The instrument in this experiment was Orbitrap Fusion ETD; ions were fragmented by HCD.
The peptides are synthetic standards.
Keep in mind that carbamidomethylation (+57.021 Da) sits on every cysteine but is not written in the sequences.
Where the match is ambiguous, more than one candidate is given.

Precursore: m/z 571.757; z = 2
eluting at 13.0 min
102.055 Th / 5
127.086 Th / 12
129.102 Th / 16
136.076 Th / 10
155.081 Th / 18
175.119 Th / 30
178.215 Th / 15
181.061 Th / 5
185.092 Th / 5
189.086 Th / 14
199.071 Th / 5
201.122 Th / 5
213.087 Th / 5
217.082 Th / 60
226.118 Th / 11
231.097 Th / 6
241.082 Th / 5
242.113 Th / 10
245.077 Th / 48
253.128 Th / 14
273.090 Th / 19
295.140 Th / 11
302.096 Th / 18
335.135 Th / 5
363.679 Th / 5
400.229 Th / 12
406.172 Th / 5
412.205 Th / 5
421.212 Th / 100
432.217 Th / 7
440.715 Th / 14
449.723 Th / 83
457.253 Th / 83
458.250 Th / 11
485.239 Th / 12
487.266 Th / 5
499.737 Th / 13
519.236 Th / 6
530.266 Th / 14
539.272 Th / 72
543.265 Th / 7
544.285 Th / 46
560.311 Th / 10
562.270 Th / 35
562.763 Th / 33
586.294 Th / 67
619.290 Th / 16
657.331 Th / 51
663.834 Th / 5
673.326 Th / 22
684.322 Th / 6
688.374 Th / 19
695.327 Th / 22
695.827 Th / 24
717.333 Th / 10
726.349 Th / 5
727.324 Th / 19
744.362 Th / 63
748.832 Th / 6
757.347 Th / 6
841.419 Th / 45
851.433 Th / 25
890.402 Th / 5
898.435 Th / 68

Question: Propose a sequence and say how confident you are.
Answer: DEGPSAEGPQR
Est. probability: 99%

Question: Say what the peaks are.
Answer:
102.055 immonium E
127.086 internal-GP-CO
155.081 internal-GP
175.119 y1
185.092 internal-PS
217.082 a2
226.118 internal-PQ
242.113 internal-GPS
245.077 b2
302.096 b3
363.679 y7-H2O 2+
400.229 y3
412.205 y8-H2O 2+
421.212 y8 2+
440.715 y9-H2O 2+
449.723 y9 2+
457.253 y4
458.250 y4 13C
586.294 y5
657.331 y6
726.349 y7-H2O
744.362 y7
841.419 y8
898.435 y9

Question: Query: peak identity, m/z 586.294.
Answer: m/z 586.294 is identified as y5, representing the last 5 residues (EGPQR), charge 1+.